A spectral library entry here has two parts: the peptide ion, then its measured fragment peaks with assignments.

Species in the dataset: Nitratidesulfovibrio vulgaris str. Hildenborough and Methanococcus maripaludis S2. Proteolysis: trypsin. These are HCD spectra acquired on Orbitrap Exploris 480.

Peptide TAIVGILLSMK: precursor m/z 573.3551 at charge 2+
101.07(3)
104.05(2) imm(M)
120.08(2)
129.10(5) y1-H2O
130.09(2) y1-NH3
136.08(3)
145.10(33) a2
147.11(4) y1
157.13(1) internal AI-CO
173.07(2)
173.09(52) b2
185.13(3) internal AI
185.17(19) internal IV-CO
201.12(2) internal LS
202.08(4)
213.16(8) internal IV
227.18(1) internal IL
241.16(10)
268.17(1) b3-H2O
270.18(5) internal IVG
278.15(4) y2
284.20(7) internal AIV
286.18(35) b3
314.21(1) internal LLS
315.16(2)
343.20(2)
355.27(3)
357.25(2)
365.19(18) y3
367.23(1) b4-H2O
377.27(1)
383.26(5) internal IVGI
385.25(2) b4
397.28(2) internal GILL
414.27(2) a5
424.26(1) b5-H2O
430.77(1) y8(2+)
442.27(2) b5
452.28(2)
460.26(1) y4-H2O
468.35(2)
470.24(1)
478.27(15) y4
484.25(2)
484.33(2)
496.35(4)
538.36(1)
555.36(2)
565.37(3)
583.33(2)
591.35(18) y5
597.35(2)
690.37(4)
696.42(1)
704.44(8) y6
743.44(1) y7-H2O
761.46(100) y7
761.64(2)
813.52(2)
842.52(2) y8-H2O
860.53(82) y8
945.57(1)
973.61(30) y9
1044.65(3) y10
Conf.: 99%

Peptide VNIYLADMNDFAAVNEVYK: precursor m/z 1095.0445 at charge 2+
120.08(15) imm(F)
129.10(59) y1-H2O
136.08(26) imm(Y)
147.11(16) y1
175.12(30)
187.14(22)
202.08(43)
214.12(100) b2
215.14(16)
217.14(18)
245.13(19)
249.16(18)
272.16(27)
277.16(24)
310.18(23) y2
315.17(59)
327.20(80) b3
391.20(21) internal NIY
428.25(15)
490.27(30) b4
504.29(14) internal NIYL
601.35(23)
626.44(17)
630.31(14)
652.33(49) y5
702.39(34)
751.40(28) y6
822.44(37) y7
874.45(18)
875.44(22)
880.95(17)
893.48(25) y8
937.48(19)
1002.51(18)
1003.51(27)
1004.50(23)
1040.54(28) y9
1073.55(21)
1074.54(32)
1075.53(23)
1076.55(15)
1077.55(16)
1085.57(32)
1086.06(46)
1126.65(20)
1155.57(23) y10
1184.16(15)
1187.60(21)
1188.63(14)
1219.67(31)
1269.62(43) y11
1276.72(30)
1315.68(17)
1316.68(20)
1369.34(23)
1369.76(28)
1400.64(31) y12
1444.74(21)
1445.72(27)
1450.20(17)
1515.69(36) y13
1586.72(53) y14
1699.83(23) y15
1760.86(19)
Conf.: 99%